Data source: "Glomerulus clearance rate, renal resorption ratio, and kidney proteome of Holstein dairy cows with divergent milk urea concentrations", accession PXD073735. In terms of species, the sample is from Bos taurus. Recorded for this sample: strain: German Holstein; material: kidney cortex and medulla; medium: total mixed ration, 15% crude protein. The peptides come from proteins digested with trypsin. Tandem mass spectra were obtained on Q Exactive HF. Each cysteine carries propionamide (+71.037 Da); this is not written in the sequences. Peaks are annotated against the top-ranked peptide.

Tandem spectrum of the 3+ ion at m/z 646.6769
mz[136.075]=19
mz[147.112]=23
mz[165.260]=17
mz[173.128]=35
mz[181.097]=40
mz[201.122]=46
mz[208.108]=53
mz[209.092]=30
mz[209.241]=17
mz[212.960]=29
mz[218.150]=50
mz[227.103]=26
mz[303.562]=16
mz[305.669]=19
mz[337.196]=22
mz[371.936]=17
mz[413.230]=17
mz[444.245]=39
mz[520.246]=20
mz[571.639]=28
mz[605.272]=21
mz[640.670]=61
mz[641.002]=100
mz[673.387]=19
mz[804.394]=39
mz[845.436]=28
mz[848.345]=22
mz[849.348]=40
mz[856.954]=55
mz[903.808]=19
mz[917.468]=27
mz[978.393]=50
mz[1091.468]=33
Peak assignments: 147.112 [y1+ +K] | 218.150 [y2+ +A] | 444.245 [y4+ +PE] | 673.387 [y6+ +TK] | 337.196 [y6++] | 845.436 [y8+ +GD] | 856.954 [y16++] | 571.639 [y16+++] | 201.122 [y2-NH3+] | 208.108 [b2-H2O+] | 209.092 [b2-NH3+] | 640.670 [prec-H2O+++] | 641.002 [prec-NH3+++] | 227.103 [internal-PE]
Proposed peptide: QPPESLKLEAGDTKPEAK [strong]
Mods: none | Elemental formula: C84H140N22O30 | Calculated monoisotopic mass: 1937.0106 Da | Explained intensity: 54% | Species: Bos taurus | Neutral mass: 1937.009 Da